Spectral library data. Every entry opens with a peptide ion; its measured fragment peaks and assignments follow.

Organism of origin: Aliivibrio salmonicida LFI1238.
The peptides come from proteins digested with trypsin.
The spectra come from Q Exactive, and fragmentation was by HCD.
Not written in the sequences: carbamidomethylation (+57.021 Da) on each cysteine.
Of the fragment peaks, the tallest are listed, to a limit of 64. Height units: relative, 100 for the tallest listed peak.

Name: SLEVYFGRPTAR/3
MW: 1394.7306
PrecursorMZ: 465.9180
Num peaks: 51
102.055 3 imm. E
112.087 3 imm. R-NH3
115.087 2
120.081 9 imm. F
128.107 4
129.102 4
136.076 26 imm. Y
155.118 1
156.102 1
157.133 4
158.092 1 y1-NH3
173.128 100 a2
175.119 14 y1
183.113 5 b2-H2O
185.128 3
201.123 32 b2
211.107 2 internal EV-H2O
215.139 2 internal LE-CO
229.118 6 internal EV
235.144 4 internal VY-CO
243.134 2 internal LE
246.155 1 y2
263.139 1 internal VY
283.144 4 internal YF-CO
311.138 1 internal YF
329.193 4 y6²⁺
330.165 3 b3
344.171 1
374.170 1 internal EVY-H2O
392.181 1 internal EVY
394.213 1 y7-NH3²⁺
402.727 8 y7²⁺
444.256 7 y4
475.745 1 y8-NH3²⁺
484.259 17 y8²⁺
513.277 2
533.793 23 y9²⁺
576.300 1
589.309 7 y10-H2O²⁺
598.314 44 y10²⁺
640.351 7 y6-NH3
648.346 1
654.855 1 y11²⁺
673.400 1
676.341 1
744.434 2
752.373 1
787.420 7 y7-NH3
950.483 4 y8-NH3
993.513 1
1021.509 1
Posterior probability: 99%

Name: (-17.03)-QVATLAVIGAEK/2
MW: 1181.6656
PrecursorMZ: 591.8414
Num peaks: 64
84.045 11 a1
84.081 13 imm. K-NH3
86.097 100 imm. L/I
87.056 3
101.071 9 imm. Q
102.055 9 imm. E
110.072 7
120.081 38
127.087 4
129.066 5 internal GA
129.102 17 y1-H2O
130.050 3
130.065 3
130.086 10 y1-NH3
136.076 19
143.118 7 internal VA-CO
145.097 15 internal AT-CO
147.113 17 y1
155.081 16 internal AT-H2O
157.134 7 internal LA-CO
159.091 3
169.134 4
171.113 5 internal VA
173.092 12 internal AT
173.128 6
175.119 8
183.113 10 a2
185.129 6 internal LA
185.165 4
187.144 16 internal TL-CO
197.129 6 internal TL-H2O
201.087 3 internal AE
201.123 5
211.108 4 b2
215.139 9 internal TL
229.119 3
240.134 4
242.150 4 internal IGA
243.134 4
244.165 4
254.150 5 a3
258.145 10 y2-H2O
268.165 5 internal ATL-H2O
276.155 9 y2
282.145 12 b3
284.196 4 internal LAV
286.176 4 internal ATL
296.197 3
341.218 3 internal AVIG
347.192 5 y3
355.197 5 a4
365.182 50 b4-H2O
371.192 5 internal IGAE
383.192 25 b4
404.214 25 y4
412.255 3
450.271 9
478.265 16 b5-H2O
496.277 9 b5
517.298 26 y5
567.313 8 b6
616.366 16 y6
687.403 40 y7
800.487 13 y8
Posterior probability: 99%

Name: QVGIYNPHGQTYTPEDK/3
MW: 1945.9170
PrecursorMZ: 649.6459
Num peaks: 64
136.076 57 imm. Y
138.091 13
143.118 55 internal GI-CO
147.113 41 y1
155.118 14
166.061 9
171.113 9 internal GI
172.072 11
175.119 41
182.129 66
183.113 91
195.087 8 internal HG
199.107 9 internal TP
200.139 81 a2
207.124 14 internal PH-CO
210.124 26 b2-H2O
211.108 21 b2-NH3
226.118 16
227.102 14 internal PE
228.134 20 b2
233.092 10
233.165 14
235.119 31 internal PH
237.123 9
243.108 10
244.129 10 y2-H2O
245.113 9 y2-NH3
262.140 72 y2
267.145 11 b3-H2O
278.113 22 internal YN
301.187 18
334.176 9 internal GIY
342.129 30 internal PED
353.218 51
373.170 9 y3-H2O
381.212 18 b4-NH3
432.229 12
450.283 10
470.224 13 y4-H2O
488.235 100 y4
588.270 39 y10²⁺
591.400 14
591.900 23
593.262 28
627.790 21 y11-H2O²⁺
632.832 10
636.796 45 y11²⁺
641.342 14
643.642 16 precursor-H2O³⁺
643.976 22 precursor-NH3³⁺
657.335 26 b6-H2O
712.840 9
767.345 11
775.348 25 y13²⁺
785.357 12
807.436 10
853.392 15 y7
860.401 19 y15²⁺
970.499 9
1038.472 53 y9
1071.549 31
1170.615 14
1175.535 10 y10
1272.585 22 y11
Posterior probability: 99%

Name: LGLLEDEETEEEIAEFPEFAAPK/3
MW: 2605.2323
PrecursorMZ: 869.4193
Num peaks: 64
183.149 10
185.128 15 internal IA
187.072 9
197.129 15
199.108 17 internal PE-CO
201.087 29 internal AE
201.123 15
213.087 10 internal ET-H2O
215.139 15 internal LE-CO
219.113 10 internal FA
226.155 12 y2-H2O
227.103 45 internal PE
228.134 17
229.118 12
231.097 9 internal ET
241.082 24 internal EE-H2O
243.134 10 internal LE
244.166 57 y2
245.077 12 internal ED
245.128 9 internal FP
259.093 39 internal EE
263.106 31
271.177 12
284.197 20 b3
285.156 12
299.171 19
300.155 10
315.203 30 y3
326.171 10
342.130 9
374.171 38 internal EFP
380.206 34 y7²⁺
386.240 17 y4
398.240 10
445.208 28 internal AEFP
488.250 17
516.246 35 internal PEFAA
526.323 13 b5
533.309 22 y5
613.331 11
656.326 12
662.351 10 y6
663.310 12
759.404 100 y7
766.400 12
770.396 11 b7
786.352 10
792.360 11
851.398 10
899.432 10 b8
906.473 45 y8
912.969 12
982.472 11 b9-H2O
1001.483 10
1035.513 37 y9
1106.552 45 y10
1111.512 14 b10-H2O
1129.525 21 b10
1153.660 11
1225.699 14
1258.567 24 b11
1338.774 14
1369.597 14 b12-H2O
1387.610 40 b12
Posterior probability: 99%

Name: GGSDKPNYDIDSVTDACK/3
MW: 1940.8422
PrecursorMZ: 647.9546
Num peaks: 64
136.076 100 imm. Y
143.081 28
143.118 20
147.113 49 y1
157.134 36
171.113 22
173.128 72
175.119 24
183.113 62
185.128 39
200.139 23
201.123 68
204.134 20
211.144 20
212.103 15
228.134 34
229.118 24
233.164 25
234.145 42
235.075 24
235.143 23
240.098 22
242.150 80
254.150 45
256.165 30
257.124 16
273.192 24
300.155 16
307.143 52 y2
311.135 21
315.166 18
347.229 15
348.158 27
378.180 44 y3
458.693 16 b9-H2O²⁺
461.272 17
490.194 26 internal PNYD
493.206 23 y4
503.246 40
510.759 32
543.277 15
548.304 51
567.245 64
594.255 92 y5
602.315 19
627.992 27
666.311 35
693.323 22 y6
711.365 37
765.380 26
780.354 40 y7
782.405 66
818.442 16
829.375 39
871.418 23
893.437 33
895.378 48 y8
910.464 42
911.465 44
934.389 77 b9
1000.492 24
1021.501 36
1038.523 17
1039.523 18
Posterior probability: 99%

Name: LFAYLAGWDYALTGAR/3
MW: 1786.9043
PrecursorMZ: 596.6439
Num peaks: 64
129.102 8
130.065 38
132.081 8
136.076 100 imm. Y
157.133 10 internal LA-CO
158.092 10 y1-NH3
159.077 4 internal TG
159.092 48 imm. W
170.060 7
175.119 30 y1
185.128 10 internal LA
187.086 9
197.128 5
201.123 5
207.113 20 internal AY-CO
216.113 8 internal GW-CO
219.113 6 internal FA
229.129 6 y2-NH3
233.165 41 a2
235.107 24 internal AY
242.150 4 internal LAG
244.108 15 internal GW
246.156 4 y2
249.159 9 internal YL-CO
251.102 14 internal DY-CO
256.165 7
261.159 38 b2
277.155 7 internal YL
279.097 8 internal DY
285.086 9
286.151 8 y3-NH3
302.113 8 internal WD
303.178 37 y3
315.145 4 internal AGW
332.196 29 b3
348.191 17 internal AYL
350.134 6 internal DYA
359.135 11 internal GWD
382.176 12 internal FAY
387.198 10 y4-NH3
400.257 4
403.233 5
404.225 71 y4
419.229 5 internal AYLA
430.172 10 internal AGWD
450.238 9
467.265 10 a4
495.260 10 b4
499.298 5 y5-H2O
515.331 7
517.309 71 y5
543.256 5
563.326 5
566.298 7
570.335 4 y6-H2O
580.348 5 a5
588.346 60 y6
608.343 6 b5
679.381 4 b6
751.409 36 y7
866.435 29 y8
1037.507 7 b9
1109.537 10 y10
1180.575 6 y11
Posterior probability: 99%